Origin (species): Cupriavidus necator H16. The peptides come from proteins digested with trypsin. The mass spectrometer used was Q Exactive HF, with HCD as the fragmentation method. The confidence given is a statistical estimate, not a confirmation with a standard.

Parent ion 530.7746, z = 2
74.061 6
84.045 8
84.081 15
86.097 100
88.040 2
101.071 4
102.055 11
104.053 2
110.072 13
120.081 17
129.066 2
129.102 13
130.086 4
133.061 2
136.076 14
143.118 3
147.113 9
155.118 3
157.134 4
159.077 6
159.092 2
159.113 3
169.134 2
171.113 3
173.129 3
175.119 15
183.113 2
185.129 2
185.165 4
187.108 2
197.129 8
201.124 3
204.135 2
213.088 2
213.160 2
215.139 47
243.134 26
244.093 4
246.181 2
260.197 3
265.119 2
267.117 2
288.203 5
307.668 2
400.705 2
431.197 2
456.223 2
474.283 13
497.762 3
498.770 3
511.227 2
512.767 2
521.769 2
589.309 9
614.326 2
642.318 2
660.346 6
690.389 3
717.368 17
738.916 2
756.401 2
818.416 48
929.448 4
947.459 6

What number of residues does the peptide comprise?
The peptide is 9 residues long.

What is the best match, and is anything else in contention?
LETGADWIR
Posterior probability: 99%

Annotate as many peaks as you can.
74.06 T immonium; 84.05 E-H2O immonium; 86.10 L/I immonium; 88.04 D immonium; 101.07 int GA-CO; 102.06 E immonium; 129.07 int GA; 159.08 int TG; 159.09 W immonium; 175.12 y1; 215.14 a2; 243.13 b2; 244.09 int GAD; 288.20 y2; 400.71 y7-H2O^2; 474.28 y3; 521.77 p-H2O^2; 589.31 y4; 660.35 y5; 717.37 y6; 818.42 y7; 929.45 y8-H2O; 947.46 y8

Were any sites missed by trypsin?
None.

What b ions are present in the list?
b2.